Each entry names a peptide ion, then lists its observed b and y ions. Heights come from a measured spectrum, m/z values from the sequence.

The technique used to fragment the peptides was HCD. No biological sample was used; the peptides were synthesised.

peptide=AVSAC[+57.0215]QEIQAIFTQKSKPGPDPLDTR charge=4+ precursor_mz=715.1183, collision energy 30
171.1128 / 44 b2
175.1190 / 4 y1
258.1448 / 16 b3
276.1666 / 100 y2
329.1819 / 4 b4
484.2458 / 13 y9^2
513.9424 / 2 y14^3
548.2933 / 1 y10^2
562.9651 / 5 y15^3
591.8093 / 4 y11^2
601.3304 / 63 y5
624.3389 / 6 y17^3
655.8568 / 6 y12^2
667.0251 / 10 y18^3
704.7198 / 14 y19^3
719.8860 / 4 y13^2
747.7339 / 10 y20^3
753.0475 / 3 b21^3
770.4099 / 15 y14^2
790.4202 / 13 y21^3
813.4101 / 5 y7
838.4272 / 11 b15^2
843.7637 / 19 y22^3
843.9441 / 32 y15^2
859.3978 / 1 b8
867.4427 / 7 y23^3
870.4316 / 6 y8
896.4534 / 17 y24^3
900.4861 / 18 y16^2
936.0047 / 25 y17^2
967.4843 / 47 y9
1000.0340 / 30 y18^2
1056.5760 / 20 y19^2
1095.5793 / 2 y10
1121.0973 / 12 y20^2
1182.6113 / 6 y11
1185.1266 / 6 y21^2
1265.1420 / 1 y22^2

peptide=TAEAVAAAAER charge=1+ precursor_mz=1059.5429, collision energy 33
173.0921 / 15 b2
175.1190 / 100 y1
302.1347 / 21 b3
304.1616 / 8 y2
373.1718 / 58 b4
375.1987 / 9 y3
446.2358 / 12 y4
472.2402 / 26 b5
517.2729 / 12 y5
543.2773 / 27 b6
588.3100 / 12 y6
614.3144 / 25 b7
685.3515 / 18 b8
687.3784 / 7 y7
756.3887 / 6 b9
758.4155 / 64 y8
887.4581 / 2 y9
958.4952 / 6 y10

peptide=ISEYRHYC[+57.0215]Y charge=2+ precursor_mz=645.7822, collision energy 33
182.0812 / 12 y1
201.1234 / 28 b2
330.1660 / 6 b3
342.1118 / 93 y2
393.6983 / 22 b6^2
399.6712 / 2 y5^2
475.2299 / 20 b7^2
481.2029 / 15 y6^2
493.2293 / 3 b4
505.1751 / 9 y3
545.7242 / 15 y7^2
555.2453 / 33 b8^2
589.2402 / 79 y8^2
642.2341 / 16 y4
649.3304 / 49 b5
786.3893 / 67 b6
798.3351 / 25 y5
949.4526 / 33 b7
961.3985 / 51 y6
1090.4410 / 45 y7
1109.4833 / 1 b8
1177.4731 / 100 y8

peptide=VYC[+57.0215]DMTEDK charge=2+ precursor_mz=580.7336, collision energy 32
147.1128 / 4 y1
262.1397 / 14 y2
263.1390 / 20 b2
391.1823 / 7 y3
423.1697 / 3 b3
449.6677 / 8 y7^2
492.2300 / 16 y4
531.1993 / 13 y8^2
538.1966 / 1 b4
623.2705 / 20 y5
738.2974 / 35 y6
898.3281 / 100 y7
899.3274 / 24 b7
1061.3915 / 30 y8

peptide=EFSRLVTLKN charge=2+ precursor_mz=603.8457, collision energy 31
133.0608 / 9 y1
261.1557 / 32 y2
374.2398 / 5 y3
475.2875 / 7 y4
520.2514 / 5 b4
633.3355 / 6 b5
732.4039 / 27 b6
833.4516 / 43 b7
946.5356 / 100 b8
1074.6306 / 10 b9

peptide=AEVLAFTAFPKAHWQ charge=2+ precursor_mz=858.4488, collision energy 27
147.0764 / 15 y1
201.0870 / 39 b2
300.1554 / 100 b3
333.1557 / 20 y2
413.2395 / 41 b4
470.2146 / 13 y3
484.2766 / 48 b5
541.2518 / 7 y4
543.2800 / 2 y9^2
616.8142 / 11 y10^2
631.3450 / 21 b6
652.3328 / 20 y11^2
669.3467 / 5 y5
692.3746 / 24 b13^2
708.8748 / 27 y12^2
732.3926 / 16 b7
758.4090 / 18 y13^2
766.3995 / 85 y6
785.4142 / 38 b14^2
803.4298 / 14 b8
913.4679 / 50 y7
950.4982 / 9 b9
984.5050 / 48 y8
1085.5527 / 77 y9
1232.6211 / 80 y10
1246.6830 / 8 b12
1303.6582 / 59 y11
1383.7419 / 25 b13
1416.7423 / 17 y12
1515.8107 / 2 y13

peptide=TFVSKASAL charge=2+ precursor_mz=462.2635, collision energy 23
132.1019 / 5 y1
203.1390 / 2 y2
249.1234 / 55 b2
338.2054 / 2 y7^2
348.1918 / 6 b3
396.7162 / 1 b8^2
411.7396 / 5 y8^2
489.3031 / 4 y5
576.3351 / 36 y6
675.4036 / 100 y7
721.3879 / 2 b7
792.4250 / 5 b8
822.4720 / 4 y8

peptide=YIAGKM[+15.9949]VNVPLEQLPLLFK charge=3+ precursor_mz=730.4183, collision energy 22
147.1128 / 2 y1
277.1547 / 15 b2
294.1812 / 4 y2
348.1918 / 3 b3
407.2653 / 2 y3
447.2311 / 14 b8^2
496.7653 / 22 b9^2
545.2917 / 6 b10^2
599.3657 / 100 y10^2
601.8337 / 4 b11^2
617.4021 / 17 y5
648.8999 / 6 y11^2
666.3550 / 5 b12^2
730.3843 / 36 b13^2
779.4120 / 3 b7
786.9263 / 5 b14^2
858.5447 / 12 y7
891.9948 / 1 b16^2
893.4550 / 13 b8
921.5315 / 3 y16^2
948.5368 / 3 b17^2
957.0500 / 33 y17^2
987.5873 / 15 y8
992.5234 / 49 b9
1013.5921 / 1 y18^2
1100.6714 / 7 y9
1197.7241 / 44 y10
1202.6602 / 2 b11
1296.7926 / 1 y11

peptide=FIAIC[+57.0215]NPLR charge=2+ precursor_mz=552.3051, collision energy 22
175.1190 / 2 y1
261.1598 / 39 b2
330.1683 / 2 y5^2
332.1969 / 22 b3
385.2558 / 4 y3
386.7104 / 2 y6^2
422.2289 / 14 y7^2
445.2809 / 6 b4
478.7709 / 5 y8^2
499.2987 / 7 y4
605.3116 / 2 b5
659.3293 / 33 y5
772.4134 / 21 y6
843.4506 / 100 y7
956.5346 / 1 y8

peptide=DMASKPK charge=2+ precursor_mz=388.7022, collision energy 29
147.1128 / 11 y1
244.1656 / 55 y2
247.0747 / 25 b2
331.1887 / 6 y6^2
372.2605 / 4 y3
459.2926 / 29 y4
530.3297 / 100 y5

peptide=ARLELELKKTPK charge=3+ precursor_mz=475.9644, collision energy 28
147.1128 / 9 y1
228.1455 / 3 b2
235.6397 / 3 b4^2
244.1656 / 27 y2
301.2052 / 6 y5^2
341.2296 / 3 b3
345.2133 / 12 y3
356.7030 / 4 b6^2
357.7473 / 59 y6^2
422.2686 / 3 y7^2
473.3082 / 28 y4
478.8106 / 16 y8^2
541.3400 / 22 b9^2
543.3319 / 1 y9^2
583.3562 / 43 b5
591.8639 / 50 b10^2
599.8739 / 7 y10^2
601.4032 / 32 y5
640.3903 / 14 b11^2
712.3988 / 100 b6
714.4872 / 15 y6
825.4828 / 30 b7
843.5298 / 5 y7
953.5778 / 11 b8
1081.6729 / 3 b9

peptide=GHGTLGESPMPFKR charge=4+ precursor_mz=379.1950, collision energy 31
175.1190 / 13 y1
195.0876 / 15 b2
252.1091 / 10 b3
259.1476 / 5 y6^3
274.1712 / 13 y4^2
288.1583 / 1 y7^3
303.2139 / 3 y2
339.6914 / 6 y5^2
353.1568 / 18 b4
388.2178 / 20 y6^2
431.7338 / 22 y7^2
450.2823 / 6 y3
466.2408 / 5 b5
523.2623 / 10 b6
524.7659 / 4 y9^2
547.3351 / 100 y4
652.3049 / 4 b7
678.3755 / 16 y5
775.4283 / 15 y6
862.4604 / 3 y7